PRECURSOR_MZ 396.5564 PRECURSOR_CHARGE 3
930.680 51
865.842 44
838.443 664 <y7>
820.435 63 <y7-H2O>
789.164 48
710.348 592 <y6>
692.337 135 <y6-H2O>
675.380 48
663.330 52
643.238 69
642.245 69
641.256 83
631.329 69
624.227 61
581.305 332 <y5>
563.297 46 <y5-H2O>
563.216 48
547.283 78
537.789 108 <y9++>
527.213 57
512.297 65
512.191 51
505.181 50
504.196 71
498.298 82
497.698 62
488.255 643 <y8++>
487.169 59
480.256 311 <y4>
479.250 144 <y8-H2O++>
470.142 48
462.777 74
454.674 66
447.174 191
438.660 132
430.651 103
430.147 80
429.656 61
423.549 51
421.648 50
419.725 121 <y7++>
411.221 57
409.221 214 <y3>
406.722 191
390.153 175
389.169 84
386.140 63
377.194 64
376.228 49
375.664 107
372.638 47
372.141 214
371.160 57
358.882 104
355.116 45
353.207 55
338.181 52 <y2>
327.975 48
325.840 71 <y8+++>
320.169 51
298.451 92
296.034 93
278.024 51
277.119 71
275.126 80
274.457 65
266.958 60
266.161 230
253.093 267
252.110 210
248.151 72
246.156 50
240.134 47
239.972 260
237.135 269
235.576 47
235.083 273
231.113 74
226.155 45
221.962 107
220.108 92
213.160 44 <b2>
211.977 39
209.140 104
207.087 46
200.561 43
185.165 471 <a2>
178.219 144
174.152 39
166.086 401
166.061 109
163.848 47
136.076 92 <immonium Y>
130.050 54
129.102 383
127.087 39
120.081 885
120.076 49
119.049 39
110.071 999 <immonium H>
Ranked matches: {"LVHKETAARY": "near certain"}
Monoisotopic mass: 1186.6459 Da
Precursor mass error: +1.3 ppm
Explained intensity: 38%
Backbone bonds with an ion: 8 of 9
Protein's organism: Homo sapiens

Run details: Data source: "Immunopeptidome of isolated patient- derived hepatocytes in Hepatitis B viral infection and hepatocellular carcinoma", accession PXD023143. Sample species: Homo sapiens. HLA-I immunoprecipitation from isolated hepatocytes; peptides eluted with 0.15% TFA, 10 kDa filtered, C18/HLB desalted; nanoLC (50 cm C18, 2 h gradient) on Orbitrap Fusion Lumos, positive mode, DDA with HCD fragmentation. Protease digestion: not performed. MS instrument: Orbitrap Fusion Lumos | fragmentation: HCD.